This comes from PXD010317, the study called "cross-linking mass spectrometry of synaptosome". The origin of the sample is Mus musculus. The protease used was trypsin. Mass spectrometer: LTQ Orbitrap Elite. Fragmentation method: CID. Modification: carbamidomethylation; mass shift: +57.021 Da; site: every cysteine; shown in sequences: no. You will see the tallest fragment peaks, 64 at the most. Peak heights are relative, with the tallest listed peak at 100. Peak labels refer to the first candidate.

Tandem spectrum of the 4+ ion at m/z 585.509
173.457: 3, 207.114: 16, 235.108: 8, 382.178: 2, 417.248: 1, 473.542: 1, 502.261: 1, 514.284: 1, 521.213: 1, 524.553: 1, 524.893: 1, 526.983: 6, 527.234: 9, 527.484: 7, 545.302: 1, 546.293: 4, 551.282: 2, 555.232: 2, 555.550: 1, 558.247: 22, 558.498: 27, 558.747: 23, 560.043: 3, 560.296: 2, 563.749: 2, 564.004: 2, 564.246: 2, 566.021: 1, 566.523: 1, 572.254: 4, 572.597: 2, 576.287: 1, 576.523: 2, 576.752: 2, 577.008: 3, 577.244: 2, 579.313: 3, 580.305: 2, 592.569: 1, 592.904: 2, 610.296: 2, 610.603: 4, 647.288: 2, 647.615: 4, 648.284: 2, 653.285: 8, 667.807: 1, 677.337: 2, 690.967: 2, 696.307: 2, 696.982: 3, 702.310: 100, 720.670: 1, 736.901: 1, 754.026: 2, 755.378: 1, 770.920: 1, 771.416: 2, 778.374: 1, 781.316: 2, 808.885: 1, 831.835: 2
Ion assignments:
- 207.11: a2
- 235.11: b2
- 382.18: b3
- 502.26: y8^2
- 526.98: y18^4
- 527.23: y18^4+i
- 527.48: y18^4+2i
- 563.75: y19^4
- 564.00: y19^4+i
- 572.25: y15^3
- 610.30: y10^2
- 610.60: y16^3
- 653.29: y17^3
- 667.81: y11^2
- 702.31: y18^3
What it could be:
* SFFQDDHGADSENAENRPFR (probable)
Modifications: none
Chemical formula: C99H139N31O36
Monoisotopic mass: 2337.9999 Da
Stretches of unproven order: D6-A9, S11-E12, N13-R20